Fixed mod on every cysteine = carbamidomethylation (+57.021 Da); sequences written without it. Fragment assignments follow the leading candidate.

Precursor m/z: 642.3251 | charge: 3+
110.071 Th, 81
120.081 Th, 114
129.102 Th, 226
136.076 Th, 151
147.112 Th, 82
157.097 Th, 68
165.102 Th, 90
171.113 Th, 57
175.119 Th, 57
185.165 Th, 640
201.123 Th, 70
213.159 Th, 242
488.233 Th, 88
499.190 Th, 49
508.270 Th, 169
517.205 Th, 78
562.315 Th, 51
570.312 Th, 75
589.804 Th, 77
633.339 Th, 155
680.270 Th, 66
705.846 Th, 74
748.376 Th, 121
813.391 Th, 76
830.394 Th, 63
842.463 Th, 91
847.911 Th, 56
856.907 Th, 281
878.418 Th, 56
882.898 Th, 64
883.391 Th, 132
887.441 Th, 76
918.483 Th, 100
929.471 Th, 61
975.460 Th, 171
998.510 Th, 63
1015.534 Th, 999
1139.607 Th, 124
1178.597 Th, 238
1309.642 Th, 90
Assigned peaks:
ion	m/z
y1	147.112
y4	562.315
y6	748.376
y8	918.483
y9	1015.534
y9^2	508.270
y10	1178.597
y10^2	589.804
y11	1309.642
y12^2	705.846
y15^2	813.391
y16^2	856.907
b2	213.159
y1-18	129.102
y9-17	998.510
a2	185.165
internal-GI	171.113
internal-LS	201.123
Y immonium	136.076
Candidate: VLSGGTTMYPGIADRMQK (tentative, 50%); alternatively VLSGGTTMYPGLADRMQK (tentative, 50%)
The sequence fits with Ile and with Leu.

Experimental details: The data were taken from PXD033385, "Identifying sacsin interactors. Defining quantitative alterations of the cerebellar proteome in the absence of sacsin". Species listed for the study: Homo sapiens and Mus musculus. Sample details: strain: C57BL/6; material: cerebellum; genotype: Sacs knockout; extract: whole tissue lysate (8 M urea); method: Orbitrap Exploris 480. Protein cleavage by trypsin. Acquired with HCD fragmentation.